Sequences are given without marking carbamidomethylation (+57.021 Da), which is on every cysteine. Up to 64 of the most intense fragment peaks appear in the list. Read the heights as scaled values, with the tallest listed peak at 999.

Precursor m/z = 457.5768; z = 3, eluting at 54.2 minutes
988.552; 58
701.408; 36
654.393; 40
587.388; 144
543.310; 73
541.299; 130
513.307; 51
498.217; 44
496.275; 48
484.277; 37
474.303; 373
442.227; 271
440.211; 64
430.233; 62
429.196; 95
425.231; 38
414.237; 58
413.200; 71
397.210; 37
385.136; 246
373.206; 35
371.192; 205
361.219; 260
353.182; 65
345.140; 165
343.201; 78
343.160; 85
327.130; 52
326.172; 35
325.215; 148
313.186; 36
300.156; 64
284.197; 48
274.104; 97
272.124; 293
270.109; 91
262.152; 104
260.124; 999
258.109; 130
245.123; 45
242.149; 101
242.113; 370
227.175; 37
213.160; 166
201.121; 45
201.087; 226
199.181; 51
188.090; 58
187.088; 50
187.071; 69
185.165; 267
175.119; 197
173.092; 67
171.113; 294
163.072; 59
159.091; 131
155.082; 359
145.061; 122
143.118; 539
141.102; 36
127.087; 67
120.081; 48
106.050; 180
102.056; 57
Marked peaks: 106.050 (y1); 163.072 (y2); 260.124 (y3); 373.206 (y4); 171.113 (b2); 242.149 (b3); 371.192 (b4); 442.227 (b5); 541.299 (b6); 654.393 (b7); 145.061 (y2-H2O); 242.113 (y3-H2O); 353.182 (b4-H2O); 143.118 (a2); 343.201 (a4); 414.237 (a5); 513.307 (a6); 258.109 (int(GEA)); 272.124 (int(AEA)); 274.104 (int(SGE)); 300.156 (int(VAE)); 345.140 (int(SGEA)); 102.056 (immonium E)
Ranked matches:
* AVAEAVLSGEALPGS (0.99)
Formula: C59H99N15O22
Calculated mass: 1369.7089 Da
Precursor mass error: -0.2 ppm
Bonds covered: 10 of 14
Source protein: Transcriptional regulatory protein PdtaR (FRAAL4619, Q0RGX5)
Residues: 185-199
Observed mass: 1369.709 Da
Stretches of unproven order: A1-V2, S8-A11
Apparently also in the isolation window: LVAPGDDLLLVSR (3+, m/z 456.60): 175.119 (y1); 213.160 (b2); 262.152 (y2); 284.197 (b3); 361.219 (y3); 474.303 (y4); 587.388 (y5)

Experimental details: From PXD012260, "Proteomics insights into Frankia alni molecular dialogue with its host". The sample comes from Frankia alni ACN14a. Recorded for this sample: strain: ACN14a. Digestion enzyme: trypsin. The peptides were measured on Q Exactive.